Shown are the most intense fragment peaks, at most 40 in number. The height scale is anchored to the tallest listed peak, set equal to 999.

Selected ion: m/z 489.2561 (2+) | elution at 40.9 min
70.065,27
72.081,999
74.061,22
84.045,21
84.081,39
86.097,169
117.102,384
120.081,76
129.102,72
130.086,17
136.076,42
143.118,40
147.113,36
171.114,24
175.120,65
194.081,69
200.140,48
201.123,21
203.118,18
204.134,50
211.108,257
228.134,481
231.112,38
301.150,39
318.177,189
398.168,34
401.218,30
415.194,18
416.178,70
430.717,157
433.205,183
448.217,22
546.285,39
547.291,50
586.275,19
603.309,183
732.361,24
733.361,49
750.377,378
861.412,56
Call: VQFGIDNGK, 99%
Modified residues: none
Elemental formula: C43H68N12O14
Theoretical neutral mass: 976.4978 Da
Mass error: -0.2 ppm
Observed mass: 976.498 Da
Residues whose order the peaks leave open: V1-Q2
Annotation: imm(V) = 72.081, b2 = 228.134, y7 = 750.377, b2-NH3 = 211.108, y3 = 318.177, y6 = 603.309, y4 = 433.205, imm(L/I) = 86.097, y8-H2O^2+ = 430.717, imm(F) = 120.081, y1-H2O = 129.102, y4-NH3 = 416.178, y8-NH3 = 861.412, y2 = 204.134, a2 = 200.140, int(GI-CO) = 143.118, y5 = 546.285, y3-NH3 = 301.150, imm(K-NH3) = 84.081, y1 = 147.113, int(GI) = 171.114, y7-H2O = 732.361, imm(Q-NH3) = 84.045, y6-NH3 = 586.275, b4-NH3 = 415.194, y1-NH3 = 130.086

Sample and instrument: The sample comes from Bos taurus. Sample details: strain: German Holstein; material: kidney cortex and medulla; medium: total mixed ration, 15% crude protein. Digestion protease: trypsin. Spectrometer: Q Exactive HF.